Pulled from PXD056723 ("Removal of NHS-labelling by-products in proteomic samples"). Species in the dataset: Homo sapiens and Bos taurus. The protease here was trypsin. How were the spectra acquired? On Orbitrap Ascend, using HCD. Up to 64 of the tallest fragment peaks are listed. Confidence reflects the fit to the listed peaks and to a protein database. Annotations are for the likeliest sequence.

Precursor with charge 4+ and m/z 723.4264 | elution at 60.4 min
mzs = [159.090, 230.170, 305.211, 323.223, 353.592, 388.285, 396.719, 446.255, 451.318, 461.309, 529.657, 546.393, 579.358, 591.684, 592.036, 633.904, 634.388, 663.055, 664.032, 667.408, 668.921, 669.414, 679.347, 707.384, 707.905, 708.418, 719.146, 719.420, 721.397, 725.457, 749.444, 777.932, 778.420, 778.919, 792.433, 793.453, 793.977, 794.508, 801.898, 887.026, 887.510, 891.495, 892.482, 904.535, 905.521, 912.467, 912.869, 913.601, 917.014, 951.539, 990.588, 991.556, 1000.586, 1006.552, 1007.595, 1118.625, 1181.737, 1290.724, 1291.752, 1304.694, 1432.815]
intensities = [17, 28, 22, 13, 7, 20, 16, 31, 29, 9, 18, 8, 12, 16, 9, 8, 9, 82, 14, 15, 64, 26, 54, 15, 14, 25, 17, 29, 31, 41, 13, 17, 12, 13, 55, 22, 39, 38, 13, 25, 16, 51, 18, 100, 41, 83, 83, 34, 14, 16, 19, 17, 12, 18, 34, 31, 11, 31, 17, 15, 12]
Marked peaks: {"451.318": "y1", "708.418": "y3", "904.535": "y5", "668.921": "y6++", "725.457": "y7++", "793.977": "y8++", "529.657": "y8+++", "887.026": "y9++", "591.684": "y9+++", "634.388": "y10+++", "1000.586": "y11++", "667.408": "y11+++", "679.347": "b4", "792.433": "b5", "891.495": "b6", "990.588": "b7", "1118.625": "b8", "1304.694": "b9", "721.397": "b10++", "777.932": "b11++", "663.055": "b12+++", "887.510": "y5-NH3", "159.090": "imm W", "305.211": "whole tag"}
Candidate sequences:
#1 [TMTpro]-STGELVVQWHLK[TMTpro]PVEQK[TMTpro] | 0.99
Modifications: a TMTpro tag on the N-terminus, a TMTpro tag on K12 and a TMTpro tag on K17
Chemical formula: C114[13C]21H219N27[15N]6O35
Calculated monoisotopic mass: 2889.6898 Da
Precursor mass error: -4.6 ppm
Explained intensity: 49%
Cleavages seen: 11 of 16
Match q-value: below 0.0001
Protein: Large ribosomal subunit protein uL30m (MRPL30, Q8TCC3)
Protein positions: 141-157
Organism: Homo sapiens
Residues whose order the peaks leave open: S1-E4, P13-V14, E15-Q16